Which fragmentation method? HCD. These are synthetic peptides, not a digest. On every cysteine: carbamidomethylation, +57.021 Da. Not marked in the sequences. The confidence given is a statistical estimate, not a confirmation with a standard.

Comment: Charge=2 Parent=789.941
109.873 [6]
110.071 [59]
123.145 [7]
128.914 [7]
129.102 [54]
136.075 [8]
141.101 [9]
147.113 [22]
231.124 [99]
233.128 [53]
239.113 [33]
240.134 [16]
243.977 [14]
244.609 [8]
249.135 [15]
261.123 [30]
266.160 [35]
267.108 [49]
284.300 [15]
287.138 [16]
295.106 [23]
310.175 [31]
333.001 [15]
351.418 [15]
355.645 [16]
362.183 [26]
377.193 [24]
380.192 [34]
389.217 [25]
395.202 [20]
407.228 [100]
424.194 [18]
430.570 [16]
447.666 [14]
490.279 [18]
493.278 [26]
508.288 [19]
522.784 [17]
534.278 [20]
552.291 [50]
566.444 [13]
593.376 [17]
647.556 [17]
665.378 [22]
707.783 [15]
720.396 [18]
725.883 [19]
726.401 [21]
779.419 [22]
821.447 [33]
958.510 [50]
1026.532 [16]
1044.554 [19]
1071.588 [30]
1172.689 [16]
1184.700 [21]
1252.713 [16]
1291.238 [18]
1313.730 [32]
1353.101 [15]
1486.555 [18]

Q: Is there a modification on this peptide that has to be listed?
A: Nope.

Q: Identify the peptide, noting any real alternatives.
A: {"KHEIIHTGQKPYK": 0.99}

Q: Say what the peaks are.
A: y_3 at 407.228, Imm-H at 110.071, y_1-H2O at 129.102, y_8 at 958.510, b_2 at 266.160, internal HEI at 380.192, y_7 at 821.447, y_11 at 1313.730, y_2 at 310.175, y_9 at 1071.588, internal HEII at 493.278, internal HEI-H2O at 362.183, y_3-H2O at 389.217, b_3-H2O at 377.193, y_1 at 147.113, b_3 at 395.202, b_4 at 508.288, b_9 at 1044.554, y_12^2+ at 725.883, b_4-H2O at 490.279, y_6 at 720.396, internal HTGQ at 424.194, b_9^2+ at 522.784, b_9-H2O at 1026.532, b_2-NH3 at 249.135, Imm-Y at 136.075

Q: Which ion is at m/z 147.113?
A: That peak, m/z 147.113, is y_1: the last residue (K), charge 1+.